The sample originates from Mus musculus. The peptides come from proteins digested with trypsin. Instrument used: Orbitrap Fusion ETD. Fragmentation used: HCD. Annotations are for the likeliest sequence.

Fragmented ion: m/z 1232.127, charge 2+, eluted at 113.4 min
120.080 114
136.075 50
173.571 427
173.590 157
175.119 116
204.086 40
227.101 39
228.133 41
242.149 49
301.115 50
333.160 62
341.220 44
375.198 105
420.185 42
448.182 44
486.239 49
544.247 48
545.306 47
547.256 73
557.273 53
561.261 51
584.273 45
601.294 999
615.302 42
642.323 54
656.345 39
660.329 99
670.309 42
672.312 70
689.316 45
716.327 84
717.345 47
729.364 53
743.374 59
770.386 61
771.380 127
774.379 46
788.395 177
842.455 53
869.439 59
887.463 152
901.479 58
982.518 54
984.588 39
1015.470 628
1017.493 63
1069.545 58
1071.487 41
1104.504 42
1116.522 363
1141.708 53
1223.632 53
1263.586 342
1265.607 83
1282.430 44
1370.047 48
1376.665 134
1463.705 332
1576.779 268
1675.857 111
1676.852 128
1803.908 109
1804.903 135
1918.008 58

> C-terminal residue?
R = arginine.

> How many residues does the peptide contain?
It contains 23 residues.

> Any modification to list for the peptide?
No, none to report.

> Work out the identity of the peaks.
175.119 y(1) +R, 375.198 y(3) +AE, 601.294 y(5) +PE, 716.327 y(6) +D, 1015.470 y(9) +PTT, 1116.522 y(10) +T, 1263.586 y(11) +F, 1376.665 y(12) +L, 1463.705 y(13) +S, 1576.779 y(14) +I, 1675.857 y(15) +V, 1803.908 y(17) +GA, 547.256 b(5), 660.329 b(6) +L, 717.345 b(7) +G, 788.395 b(8) +A, 887.463 b(9) +V, 486.239 y(4)-H2O, 584.273 y(5)-NH3, 642.323 b(6)-H2O, 770.386 b(8)-H2O, 771.380 b(8)-NH3, 869.439 b(9)-H2O, 1223.632 p-NH3++, 227.101 int PE, 228.133 int GAV, 242.149 int LGA, 301.115 int DQG, 341.220 int LGAV, 448.182 int DQGF, 120.080 F immonium, 1676.852 y(15) 13C, 1804.903 y(17) 13C

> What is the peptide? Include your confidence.
1. VDQGFLGAVISLFTPTTDPEAER | almost certain, 99%